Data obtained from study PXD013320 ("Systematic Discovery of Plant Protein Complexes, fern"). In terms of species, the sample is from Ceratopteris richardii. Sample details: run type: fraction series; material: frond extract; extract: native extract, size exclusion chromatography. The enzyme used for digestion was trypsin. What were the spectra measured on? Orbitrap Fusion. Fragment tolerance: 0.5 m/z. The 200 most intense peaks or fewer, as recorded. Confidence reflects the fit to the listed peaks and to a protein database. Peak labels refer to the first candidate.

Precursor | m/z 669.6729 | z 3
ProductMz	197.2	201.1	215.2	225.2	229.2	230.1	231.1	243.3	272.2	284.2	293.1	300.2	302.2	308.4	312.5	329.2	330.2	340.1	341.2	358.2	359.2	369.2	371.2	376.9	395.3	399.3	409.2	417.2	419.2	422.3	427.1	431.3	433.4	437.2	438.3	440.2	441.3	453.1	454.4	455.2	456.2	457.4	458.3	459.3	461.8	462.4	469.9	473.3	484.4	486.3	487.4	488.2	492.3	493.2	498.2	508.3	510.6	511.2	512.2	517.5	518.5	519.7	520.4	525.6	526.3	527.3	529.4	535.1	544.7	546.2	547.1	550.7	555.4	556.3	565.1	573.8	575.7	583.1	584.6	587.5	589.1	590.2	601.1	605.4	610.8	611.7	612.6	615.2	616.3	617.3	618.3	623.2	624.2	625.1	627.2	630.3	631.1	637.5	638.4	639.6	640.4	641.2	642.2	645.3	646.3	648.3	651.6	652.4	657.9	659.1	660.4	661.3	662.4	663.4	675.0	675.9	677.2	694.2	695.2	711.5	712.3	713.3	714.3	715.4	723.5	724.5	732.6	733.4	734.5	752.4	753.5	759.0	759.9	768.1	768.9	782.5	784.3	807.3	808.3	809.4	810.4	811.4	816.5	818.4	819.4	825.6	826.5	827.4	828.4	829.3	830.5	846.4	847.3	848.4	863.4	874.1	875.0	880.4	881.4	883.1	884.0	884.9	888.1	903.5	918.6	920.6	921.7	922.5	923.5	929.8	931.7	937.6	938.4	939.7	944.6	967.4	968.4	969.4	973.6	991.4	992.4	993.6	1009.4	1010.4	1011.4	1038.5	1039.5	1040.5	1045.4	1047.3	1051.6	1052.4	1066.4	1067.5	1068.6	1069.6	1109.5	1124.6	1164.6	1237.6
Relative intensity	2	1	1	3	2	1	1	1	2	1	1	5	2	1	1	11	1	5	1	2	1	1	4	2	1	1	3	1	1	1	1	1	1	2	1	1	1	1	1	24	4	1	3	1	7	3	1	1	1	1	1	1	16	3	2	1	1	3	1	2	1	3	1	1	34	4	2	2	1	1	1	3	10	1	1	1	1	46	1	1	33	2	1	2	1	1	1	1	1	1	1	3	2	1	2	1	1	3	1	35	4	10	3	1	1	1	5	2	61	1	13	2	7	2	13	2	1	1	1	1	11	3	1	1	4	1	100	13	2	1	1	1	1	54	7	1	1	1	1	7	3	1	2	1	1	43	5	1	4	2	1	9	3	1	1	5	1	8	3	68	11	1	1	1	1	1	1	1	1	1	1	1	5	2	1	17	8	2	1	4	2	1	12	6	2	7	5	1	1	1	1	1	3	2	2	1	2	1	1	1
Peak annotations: y9++ (461.8), y10++ +E (526.3), y12++ +LI (639.6), y13++ +A (675.0), y14++ +D (732.6), y15++ +A (768.1), y17++ +DD (883.1), y17+++ (589.1), b2-H2O (225.2), b4-H2O (455.2), b6-H2O (641.2), b7-H2O (712.3), b9-H2O (938.4), y11++ or b16+++ (583.1), y16++ or b15++ (825.6), b4-H2O 13C (456.2), b6-H2O 13C (642.2), b7-H2O 13C (713.3)
Possible sequences:
  EIDDADALIEGIHEKPGGK: firm
Modifications: none; Monoisotopic mass: 2005.9956 Da; Error: +0.6 ppm; Intensity explained: 52%; Protein: monodehydroascorbate reductase (NADH) (KP509_33G027500, A0A8T2QPE0); Location: 147-165; Species: Ceratopteris richardii; Order not fixed by the main ion series: E1-I2, G11-K19